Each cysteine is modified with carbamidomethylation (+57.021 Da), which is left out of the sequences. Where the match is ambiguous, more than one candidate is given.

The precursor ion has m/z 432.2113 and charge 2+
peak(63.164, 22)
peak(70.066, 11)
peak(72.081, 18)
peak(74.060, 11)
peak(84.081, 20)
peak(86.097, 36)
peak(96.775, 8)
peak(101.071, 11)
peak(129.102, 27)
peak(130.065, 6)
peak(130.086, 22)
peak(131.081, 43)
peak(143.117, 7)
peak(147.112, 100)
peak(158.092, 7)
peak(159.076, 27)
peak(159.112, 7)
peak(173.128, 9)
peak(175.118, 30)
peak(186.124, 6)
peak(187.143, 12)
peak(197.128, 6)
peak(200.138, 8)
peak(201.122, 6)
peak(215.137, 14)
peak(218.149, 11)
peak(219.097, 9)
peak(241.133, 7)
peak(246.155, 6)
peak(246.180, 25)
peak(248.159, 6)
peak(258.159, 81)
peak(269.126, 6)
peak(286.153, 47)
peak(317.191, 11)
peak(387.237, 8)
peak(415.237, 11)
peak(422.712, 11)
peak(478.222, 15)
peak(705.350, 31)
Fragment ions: 175.12 = y1 +R, 478.22 = y4 +SES, 705.35 = y7 +GGL, 159.08 = b2 +SA, 158.09 = y1-17, 131.08 = a2, 86.10 = Imm-L/I
Candidates, best first:
#1 SAGGLSESR, 0.90
PTMs: none; Elemental formula: C33H58N12O15; Theoretical neutral mass: 862.4145 Da; Explained intensity: 25%; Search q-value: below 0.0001; Neutral mass: 862.408 Da; Order not fixed by the main ion series: S1-A2, G3-L5, S6-S8

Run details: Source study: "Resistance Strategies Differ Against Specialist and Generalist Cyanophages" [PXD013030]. Sample details: organism: Synechococcus; treatment: cyanophage infection. Enzyme used for proteolysis: trypsin. Precursors were fragmented using HCD; instrument: Q Exactive.